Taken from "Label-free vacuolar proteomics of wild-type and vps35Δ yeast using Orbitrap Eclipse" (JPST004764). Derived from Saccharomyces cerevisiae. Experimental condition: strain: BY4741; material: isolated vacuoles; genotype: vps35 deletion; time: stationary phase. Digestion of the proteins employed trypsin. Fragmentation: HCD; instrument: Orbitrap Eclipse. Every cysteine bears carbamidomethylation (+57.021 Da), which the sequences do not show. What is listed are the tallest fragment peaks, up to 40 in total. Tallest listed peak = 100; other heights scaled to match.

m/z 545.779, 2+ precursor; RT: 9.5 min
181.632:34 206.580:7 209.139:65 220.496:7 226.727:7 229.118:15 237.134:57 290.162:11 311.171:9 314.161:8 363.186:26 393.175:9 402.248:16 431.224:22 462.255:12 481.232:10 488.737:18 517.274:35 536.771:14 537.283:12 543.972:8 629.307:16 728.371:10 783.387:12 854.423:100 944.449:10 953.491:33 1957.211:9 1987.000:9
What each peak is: 209.139 [a2] | 237.134 [b2] | 290.162 [b3-18] | 363.186 [y3] | 393.175 [int(ASAY)] | 462.255 [y4] | 536.771 [p-18^2] | 629.307 [b6] | 728.371 [b7] | 783.387 [y7] | 854.423 [y8] | 944.449 [b9] | 953.491 [y9]
Candidate peptides:
#1 HVASAYVTDK - firm, 99%
Elemental formula: C48H75N13O16; Bonds covered: 6 of 9; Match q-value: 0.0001; Organism: Saccharomyces cerevisiae; Neutral mass: 1089.543 Da